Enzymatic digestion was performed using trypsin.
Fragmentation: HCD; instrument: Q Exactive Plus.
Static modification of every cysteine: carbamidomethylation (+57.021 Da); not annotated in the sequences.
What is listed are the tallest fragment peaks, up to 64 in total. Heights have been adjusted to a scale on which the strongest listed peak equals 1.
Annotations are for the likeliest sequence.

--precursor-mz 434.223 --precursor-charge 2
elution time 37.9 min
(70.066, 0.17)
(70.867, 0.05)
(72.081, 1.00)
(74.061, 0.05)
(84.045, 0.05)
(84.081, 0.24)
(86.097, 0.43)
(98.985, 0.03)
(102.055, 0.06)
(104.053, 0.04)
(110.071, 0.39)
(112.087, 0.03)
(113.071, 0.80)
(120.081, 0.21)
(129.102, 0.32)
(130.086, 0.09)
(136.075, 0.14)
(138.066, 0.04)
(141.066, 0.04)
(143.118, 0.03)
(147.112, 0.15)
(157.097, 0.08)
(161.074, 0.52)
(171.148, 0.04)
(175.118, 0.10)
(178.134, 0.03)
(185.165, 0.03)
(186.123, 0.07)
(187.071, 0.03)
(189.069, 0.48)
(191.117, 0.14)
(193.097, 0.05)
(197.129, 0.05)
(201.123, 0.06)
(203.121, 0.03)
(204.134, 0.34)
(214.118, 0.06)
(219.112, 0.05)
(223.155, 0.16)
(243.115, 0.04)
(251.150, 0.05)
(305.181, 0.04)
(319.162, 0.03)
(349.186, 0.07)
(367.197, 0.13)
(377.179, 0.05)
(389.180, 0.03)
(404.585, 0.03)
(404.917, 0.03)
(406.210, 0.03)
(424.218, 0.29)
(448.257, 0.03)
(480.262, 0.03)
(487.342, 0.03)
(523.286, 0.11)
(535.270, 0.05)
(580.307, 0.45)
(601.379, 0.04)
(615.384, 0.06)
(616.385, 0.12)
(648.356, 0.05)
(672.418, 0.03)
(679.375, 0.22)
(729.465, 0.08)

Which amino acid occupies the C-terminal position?
Lysine, written K.

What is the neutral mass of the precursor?
First m/z − 1.00728, then × 2: 866.431 Da.

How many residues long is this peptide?
9 residues in total.

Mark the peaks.
147.11 = y1; 204.13 = y2; 367.20 = y3; 424.22 = y4; 523.29 = y5; 580.31 = y6; 679.38 = y7; 189.07 = b2; 129.10 = y1-H2O; 130.09 = y1-NH3; 186.12 = y2-H2O; 349.19 = y3-H2O; 406.21 = y4-H2O; 161.07 = a2; 157.10 = int. VG; 214.12 = int. GVG; 377.18 = int. GVGY; 72.08 = immonium V; 84.08 = immonium K-NH3; 104.05 = immonium M; 136.08 = immonium Y

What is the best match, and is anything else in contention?
GMVGVGYGK
Reliability: 99%
Close rivals: n/a

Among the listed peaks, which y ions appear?
y1, y2, y3, y4, y5, y6 and y7.

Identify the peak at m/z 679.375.
Ion y7 is the peak at m/z 679.375: the last 7 residues (VGVGYGK), charge 1+.

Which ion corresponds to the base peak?
The peak at m/z 72.081 is assigned to immonium V, which represents the immonium ion of valine.

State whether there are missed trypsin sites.
Zero missed sites.